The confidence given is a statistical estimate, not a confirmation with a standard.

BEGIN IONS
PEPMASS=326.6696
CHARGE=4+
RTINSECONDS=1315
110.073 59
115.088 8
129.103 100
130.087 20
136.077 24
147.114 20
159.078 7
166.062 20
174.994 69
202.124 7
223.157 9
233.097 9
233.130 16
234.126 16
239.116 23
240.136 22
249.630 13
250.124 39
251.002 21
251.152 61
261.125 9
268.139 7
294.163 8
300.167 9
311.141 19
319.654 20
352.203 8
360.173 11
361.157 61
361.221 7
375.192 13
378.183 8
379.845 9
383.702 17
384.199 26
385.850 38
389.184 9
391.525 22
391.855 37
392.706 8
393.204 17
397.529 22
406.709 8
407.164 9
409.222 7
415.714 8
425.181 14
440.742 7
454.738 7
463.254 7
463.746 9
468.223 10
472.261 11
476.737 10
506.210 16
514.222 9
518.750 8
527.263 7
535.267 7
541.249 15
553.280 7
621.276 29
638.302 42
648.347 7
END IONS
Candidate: LHTGEKPYAC[+57.0215]K
Chance of being right: 0.50
Could also be: IHTGEKPYAC[+57.0215]K (confidence 0.50)
Peak assignments for the leading candidate: 110.07 is immonium H; 129.10 is y1-H2O; 130.09 is y1-NH3; 136.08 is immonium Y; 147.11 is y1; 159.08 is internal-TG; 223.16 is a2; 233.13 is internal-PY-CO; 239.12 is internal-HT; 251.15 is b2; 261.13 is internal-PY; 311.14 is y5-NH3^2+; 319.65 is y5^2+; 352.20 is b3; 360.17 is y3-H2O; 361.16 is y3-NH3; 375.19 is y6-NH3^2+; 378.18 is y3; 383.70 is y6^2+; 397.53 is y10^3+; 409.22 is b4; 425.18 is internal-HTGE; 454.74 is b8-H2O^2+; 463.75 is b8^2+; 468.22 is y8-NH3^2+; 476.74 is y8^2+; 518.75 is y9-NH3^2+; 527.26 is y9^2+; 541.25 is y4; 621.28 is y5-NH3; 638.30 is y5; 648.35 is b6-H2O

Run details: Origin (species): Homo sapiens. The proteins underwent trypsin digestion. Peptide fragmentation: HCD.